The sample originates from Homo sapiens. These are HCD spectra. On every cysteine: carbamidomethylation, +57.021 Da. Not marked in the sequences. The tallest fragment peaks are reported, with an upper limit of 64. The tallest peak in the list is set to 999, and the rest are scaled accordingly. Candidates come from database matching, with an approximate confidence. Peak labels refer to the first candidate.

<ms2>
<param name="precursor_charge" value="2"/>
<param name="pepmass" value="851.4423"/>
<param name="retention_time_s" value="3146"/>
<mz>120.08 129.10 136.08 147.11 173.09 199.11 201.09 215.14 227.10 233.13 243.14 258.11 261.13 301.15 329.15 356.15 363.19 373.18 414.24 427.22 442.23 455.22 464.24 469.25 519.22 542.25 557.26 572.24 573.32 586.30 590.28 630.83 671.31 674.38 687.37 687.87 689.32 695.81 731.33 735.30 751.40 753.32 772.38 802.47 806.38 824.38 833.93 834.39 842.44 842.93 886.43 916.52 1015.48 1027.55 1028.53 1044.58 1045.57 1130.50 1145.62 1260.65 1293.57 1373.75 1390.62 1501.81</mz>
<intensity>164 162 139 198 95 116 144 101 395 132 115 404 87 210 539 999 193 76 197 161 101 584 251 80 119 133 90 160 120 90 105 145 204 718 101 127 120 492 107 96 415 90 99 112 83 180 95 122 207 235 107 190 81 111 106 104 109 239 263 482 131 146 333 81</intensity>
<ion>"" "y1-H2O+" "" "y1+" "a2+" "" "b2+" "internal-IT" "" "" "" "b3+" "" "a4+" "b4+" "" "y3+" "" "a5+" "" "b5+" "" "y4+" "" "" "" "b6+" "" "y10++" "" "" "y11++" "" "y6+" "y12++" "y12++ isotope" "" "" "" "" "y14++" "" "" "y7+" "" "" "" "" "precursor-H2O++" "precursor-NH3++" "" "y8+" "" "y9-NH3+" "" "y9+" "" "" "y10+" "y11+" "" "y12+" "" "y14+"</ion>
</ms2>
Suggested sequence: AEGAIDTQNKPITSEK
Estimated probability: 99%
Lower-ranked matches: -
Formula: C71H120N20O28; Calculated mass: 1700.8581 Da; Protein's organism: Homo sapiens; Observed mass: 1700.870 Da; Residues whose order the peaks leave open: A1-E2, P11-I12, S14-E15